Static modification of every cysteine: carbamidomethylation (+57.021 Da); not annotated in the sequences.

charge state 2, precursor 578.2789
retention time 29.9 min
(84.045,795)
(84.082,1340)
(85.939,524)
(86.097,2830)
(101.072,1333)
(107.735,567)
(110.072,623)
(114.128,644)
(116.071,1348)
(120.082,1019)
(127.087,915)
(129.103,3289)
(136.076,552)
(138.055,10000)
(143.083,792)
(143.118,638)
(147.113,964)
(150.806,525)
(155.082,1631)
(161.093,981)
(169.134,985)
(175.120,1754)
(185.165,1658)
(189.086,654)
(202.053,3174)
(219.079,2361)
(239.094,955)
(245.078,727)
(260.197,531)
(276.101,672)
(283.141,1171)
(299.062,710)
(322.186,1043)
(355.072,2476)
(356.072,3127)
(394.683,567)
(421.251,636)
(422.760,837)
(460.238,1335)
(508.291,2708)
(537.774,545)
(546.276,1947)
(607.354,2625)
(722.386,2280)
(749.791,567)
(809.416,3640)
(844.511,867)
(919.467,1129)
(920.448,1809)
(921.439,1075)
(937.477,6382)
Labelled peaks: 84.045 imm(Q-NH3), 101.072 imm(Q), 120.082 imm(F), 155.082 b2-CH4SO+, 175.120 y1+, 219.079 b2+, 283.141 b3-CH4SO+, 322.186 y2+, 421.251 y3+, 460.238 y8-H2O++, 508.291 y4+, 546.276 parent-CH4SO++, 607.354 y5+, 722.386 y6+, 809.416 y7+, 919.467 y8-H2O+, 920.448 y8-NH3+, 937.477 y8+
Peptide: AM(+15.99)QSDVSVFR
Confidence: almost certain, 99%
Mods: oxidation on M2
Theoretical neutral mass: 1154.5390 Da
Precursor mass error: +3.7 ppm
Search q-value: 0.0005
From protein: Succinate dehydrogenase [ubiquinone] flavoprotein subunit, mitochondrial (ASPBRDRAFT_71746, A0A1L9UVK9)
Position in protein: 517-526
Measured neutral mass: 1154.543 Da

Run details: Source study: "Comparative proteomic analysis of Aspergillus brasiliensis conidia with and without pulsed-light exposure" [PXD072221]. The sample is from Aspergillus brasiliensis CBS 101740. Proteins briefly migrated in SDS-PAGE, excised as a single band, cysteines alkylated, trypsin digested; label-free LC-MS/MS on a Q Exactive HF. Recorded for this sample: strain: CBS 101740; material: conidia; treatment: pulsed light; dose: 1.24 J/cm2. Enzymatic digestion was performed using trypsin. Acquisition was done on Q Exactive HF.